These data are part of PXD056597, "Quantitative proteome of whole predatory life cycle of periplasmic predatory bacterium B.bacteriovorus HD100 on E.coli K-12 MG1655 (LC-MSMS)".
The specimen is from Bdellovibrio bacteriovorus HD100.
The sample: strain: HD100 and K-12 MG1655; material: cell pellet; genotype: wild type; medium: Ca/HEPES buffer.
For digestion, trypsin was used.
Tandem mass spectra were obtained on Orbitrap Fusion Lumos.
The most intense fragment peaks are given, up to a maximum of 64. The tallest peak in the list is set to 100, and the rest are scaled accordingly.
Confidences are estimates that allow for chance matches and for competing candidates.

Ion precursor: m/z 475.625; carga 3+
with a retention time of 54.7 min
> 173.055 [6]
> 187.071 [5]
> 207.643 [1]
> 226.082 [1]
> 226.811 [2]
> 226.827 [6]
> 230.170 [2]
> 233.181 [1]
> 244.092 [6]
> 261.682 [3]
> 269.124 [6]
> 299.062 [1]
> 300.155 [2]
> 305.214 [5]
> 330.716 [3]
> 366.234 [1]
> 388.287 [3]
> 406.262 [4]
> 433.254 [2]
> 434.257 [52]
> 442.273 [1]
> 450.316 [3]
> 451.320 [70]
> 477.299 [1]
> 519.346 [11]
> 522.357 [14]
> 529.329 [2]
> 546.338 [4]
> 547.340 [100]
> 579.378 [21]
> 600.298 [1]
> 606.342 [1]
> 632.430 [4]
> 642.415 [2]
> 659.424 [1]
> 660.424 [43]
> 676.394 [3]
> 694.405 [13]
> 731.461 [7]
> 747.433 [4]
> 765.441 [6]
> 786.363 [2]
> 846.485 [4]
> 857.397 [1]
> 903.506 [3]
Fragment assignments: 451.320 = y1 +K(tmtpro); 522.357 = y2 +A; 261.682 = y2++; 579.378 = y3 +G; 694.405 = y4 +D; 765.441 = y5 +A; 434.257 = b1 +(tmtpro)-E; 547.340 = b2 +I; 660.424 = b3 +I; 731.461 = b4 +A; 846.485 = b5 +D; 903.506 = b6 +G; 676.394 = y4-H2O; 747.433 = y5-H2O; 529.329 = b2-H2O; 642.415 = b3-H2O; 406.262 = a1; 519.346 = a2; 632.430 = a3; 173.055 = DG internal; 187.071 = AD internal; 244.092 = ADG internal; 300.155 = IAD internal; 305.214 = tag ion
Peptide call: (tmtpro)-EIIADGAK(tmtpro)
Confidence: very high
Mods: a TMTpro tag on the N-terminus and a TMTpro tag on K8
Formula: C51[13C]14H111N11[15N]4O19
Backbone bonds with an ion: 7 of 7
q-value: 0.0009
Species: Bdellovibrio bacteriovorus
Observed mass: 1423.853 Da
Order taken from the database: none